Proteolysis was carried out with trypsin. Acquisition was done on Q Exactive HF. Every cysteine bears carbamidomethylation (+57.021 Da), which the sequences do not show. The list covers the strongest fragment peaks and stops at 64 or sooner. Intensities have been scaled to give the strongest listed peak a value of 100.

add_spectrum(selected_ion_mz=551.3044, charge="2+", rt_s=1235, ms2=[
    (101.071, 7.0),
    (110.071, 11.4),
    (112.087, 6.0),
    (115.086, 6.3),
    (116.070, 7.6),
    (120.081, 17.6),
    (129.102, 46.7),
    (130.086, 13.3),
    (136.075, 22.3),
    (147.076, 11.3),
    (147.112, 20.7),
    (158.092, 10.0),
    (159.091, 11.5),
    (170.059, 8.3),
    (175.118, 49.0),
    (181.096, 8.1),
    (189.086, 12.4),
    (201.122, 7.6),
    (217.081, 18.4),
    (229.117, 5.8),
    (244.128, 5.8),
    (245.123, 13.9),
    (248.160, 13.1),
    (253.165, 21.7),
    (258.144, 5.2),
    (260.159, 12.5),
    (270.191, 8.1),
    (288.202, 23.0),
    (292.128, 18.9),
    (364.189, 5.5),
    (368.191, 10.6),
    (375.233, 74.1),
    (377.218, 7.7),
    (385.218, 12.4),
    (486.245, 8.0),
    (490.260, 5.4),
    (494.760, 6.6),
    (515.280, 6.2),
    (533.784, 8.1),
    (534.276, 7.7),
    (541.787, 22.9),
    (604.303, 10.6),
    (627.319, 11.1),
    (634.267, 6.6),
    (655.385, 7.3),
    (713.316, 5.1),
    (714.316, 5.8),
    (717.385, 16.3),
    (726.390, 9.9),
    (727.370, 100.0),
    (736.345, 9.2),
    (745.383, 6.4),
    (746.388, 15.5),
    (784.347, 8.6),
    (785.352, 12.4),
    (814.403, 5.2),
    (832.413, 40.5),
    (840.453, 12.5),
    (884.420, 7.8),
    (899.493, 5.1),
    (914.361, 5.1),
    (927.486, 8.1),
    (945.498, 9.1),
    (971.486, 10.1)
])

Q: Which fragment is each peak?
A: 112.087 is imm R-NH3; 158.092 is y1-NH3; 175.118 is y1; 201.122 is internal-IS; 229.117 is internal-DL; 245.123 is y2-NH3; 253.165 is b2-NH3; 270.191 is b2; 364.189 is b6^2; 368.191 is b3-NH3; 375.233 is y3; 385.218 is b3; 486.245 is y8-NH3^2; 490.260 is y4; 494.760 is y8^2; 604.303 is y5; 717.385 is y6; 727.370 is b6; 814.403 is y7-H2O; 832.413 is y7; 840.453 is b7; 899.493 is a8; 927.486 is b8; 971.486 is y8-NH3

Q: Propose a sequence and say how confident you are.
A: LRDLNDISR (99%)

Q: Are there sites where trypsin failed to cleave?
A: 1 altogether: after R2.

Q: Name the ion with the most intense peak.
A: The signal at m/z 727.370 is annotated b6: the first 6 residues (LRDLND), charge 1+.

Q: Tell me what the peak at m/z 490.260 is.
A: mz=490.260; ion=y4; description=the last 4 residues (DISR), charge 1+